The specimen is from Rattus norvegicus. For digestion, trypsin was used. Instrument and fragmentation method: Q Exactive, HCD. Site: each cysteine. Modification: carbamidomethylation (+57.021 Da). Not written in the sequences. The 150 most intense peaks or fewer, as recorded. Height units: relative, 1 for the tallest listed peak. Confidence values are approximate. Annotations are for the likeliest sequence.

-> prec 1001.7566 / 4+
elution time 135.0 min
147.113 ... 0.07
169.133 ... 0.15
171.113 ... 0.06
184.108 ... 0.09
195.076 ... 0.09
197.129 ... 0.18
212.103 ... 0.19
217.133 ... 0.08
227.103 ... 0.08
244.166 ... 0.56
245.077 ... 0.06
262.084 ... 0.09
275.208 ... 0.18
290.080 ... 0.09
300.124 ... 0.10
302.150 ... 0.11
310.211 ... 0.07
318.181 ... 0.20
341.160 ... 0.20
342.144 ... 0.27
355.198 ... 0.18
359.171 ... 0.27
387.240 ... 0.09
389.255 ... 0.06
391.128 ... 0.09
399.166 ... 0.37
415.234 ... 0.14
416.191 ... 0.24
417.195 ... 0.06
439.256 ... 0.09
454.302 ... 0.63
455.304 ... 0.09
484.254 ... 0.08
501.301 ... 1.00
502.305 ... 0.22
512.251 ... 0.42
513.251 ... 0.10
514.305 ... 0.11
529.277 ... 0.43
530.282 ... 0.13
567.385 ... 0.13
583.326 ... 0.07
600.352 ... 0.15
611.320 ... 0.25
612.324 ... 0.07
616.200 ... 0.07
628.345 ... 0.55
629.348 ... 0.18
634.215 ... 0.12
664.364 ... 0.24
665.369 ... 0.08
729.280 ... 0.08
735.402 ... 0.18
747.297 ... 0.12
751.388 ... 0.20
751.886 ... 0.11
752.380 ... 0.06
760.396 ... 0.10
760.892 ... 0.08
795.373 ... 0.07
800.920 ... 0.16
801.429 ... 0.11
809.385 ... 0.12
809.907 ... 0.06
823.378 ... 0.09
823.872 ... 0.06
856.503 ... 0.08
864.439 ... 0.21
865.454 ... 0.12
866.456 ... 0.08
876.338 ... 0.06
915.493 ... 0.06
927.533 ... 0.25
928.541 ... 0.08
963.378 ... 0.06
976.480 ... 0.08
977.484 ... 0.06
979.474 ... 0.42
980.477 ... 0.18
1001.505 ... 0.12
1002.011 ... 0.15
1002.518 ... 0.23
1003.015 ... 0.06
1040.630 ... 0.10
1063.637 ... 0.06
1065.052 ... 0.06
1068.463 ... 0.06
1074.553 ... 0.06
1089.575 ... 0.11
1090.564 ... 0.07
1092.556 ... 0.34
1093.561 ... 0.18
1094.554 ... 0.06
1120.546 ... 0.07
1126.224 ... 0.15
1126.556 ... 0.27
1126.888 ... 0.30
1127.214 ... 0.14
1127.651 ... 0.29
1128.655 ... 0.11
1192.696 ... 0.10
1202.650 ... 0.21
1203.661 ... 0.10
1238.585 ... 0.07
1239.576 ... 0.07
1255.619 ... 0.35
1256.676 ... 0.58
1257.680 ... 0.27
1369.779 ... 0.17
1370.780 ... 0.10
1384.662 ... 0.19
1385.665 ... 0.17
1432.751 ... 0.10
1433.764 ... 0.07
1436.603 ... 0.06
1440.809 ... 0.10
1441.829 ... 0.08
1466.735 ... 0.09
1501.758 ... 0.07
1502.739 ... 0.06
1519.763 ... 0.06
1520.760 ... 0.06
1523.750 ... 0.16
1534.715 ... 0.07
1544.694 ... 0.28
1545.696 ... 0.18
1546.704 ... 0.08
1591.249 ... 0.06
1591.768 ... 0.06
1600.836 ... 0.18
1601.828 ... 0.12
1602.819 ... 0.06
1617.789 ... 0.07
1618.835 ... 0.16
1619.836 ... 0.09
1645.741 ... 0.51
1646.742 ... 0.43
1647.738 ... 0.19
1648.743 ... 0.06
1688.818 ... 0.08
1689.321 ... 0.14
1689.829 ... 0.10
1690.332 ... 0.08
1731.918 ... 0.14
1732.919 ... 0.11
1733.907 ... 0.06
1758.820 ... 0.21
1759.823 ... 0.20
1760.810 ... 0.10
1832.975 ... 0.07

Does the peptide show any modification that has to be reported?
Negative.

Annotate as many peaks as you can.
y1 +K = 147.113; y2 +K = 275.208; y4 +PE = 501.301; y5 +Y = 664.364; y6 +A = 735.402; y7 +E = 864.439; y8 +D = 979.474; y9 +L = 1092.556; y10 +Y = 1255.619; y11 +E = 1384.662; y12 +C = 1544.694; y13 +T = 1645.741; y13++ = 823.378; y14 +I = 1758.820; y29++ = 1688.818; y29+++ = 1126.224; b2 +NP = 212.103; b3 +F = 359.171; b4 +G = 416.191; b5 +L = 529.277; b6 +V = 628.345; b17++ = 915.493; y9-H2O = 1074.553; y10-NH3 = 1238.585; b2-NH3 = 195.076; b3-H2O = 341.160; b3-NH3 = 342.144; b4-NH3 = 399.166; b5-NH3 = 512.251; b6-NH3 = 611.320; b20-H2O++ = 1065.052; a2 = 184.108; a6 = 600.352; int. VP-CO = 169.133; int. GL = 171.113; int. VP = 197.129; int. PE = 227.103; int. DE = 245.077; int. TC = 262.084; int. CE = 290.080; int. PFG = 302.150; int. LVP = 310.211; int. FGL = 318.181; int. PEK = 355.198; int. TCE = 391.128; int. PFGL = 415.234; int. TESV = 417.195; int. PVLE = 439.256; int. PFGLV = 514.305; y4 isotope = 502.305; b5-NH3 isotope = 513.251; b5 isotope = 530.282; b6-NH3 isotope = 612.324; b6 isotope = 629.348; y5 isotope = 665.369; y8 isotope = 980.477; y9 isotope = 1093.561; y29+++ isotope = 1126.556; y29+++ 2nd isotope = 1126.888; y29+++ 3rd isotope = 1127.214; y11 isotope = 1385.665; y12 isotope = 1545.696; y12 2nd isotope = 1546.704; y13 isotope = 1646.742; y13 2nd isotope = 1647.738; y13 3rd isotope = 1648.743; y29++ isotope = 1689.321; y29++ 2nd isotope = 1689.829; y29++ 3rd isotope = 1690.332; y14 isotope = 1759.823

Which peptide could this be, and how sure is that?
1) NPFGLVPVLENTQGHLITESVITCEYLDEAYPEKK [firm, 99%]

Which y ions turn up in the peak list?
y1, y2, y4, y5, y6, y7, y8, y9, y10, y11, y12, y13, y14 and y29.

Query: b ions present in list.
b2, b3, b4, b5, b6 and b17.

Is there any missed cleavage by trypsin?
1 (after K34).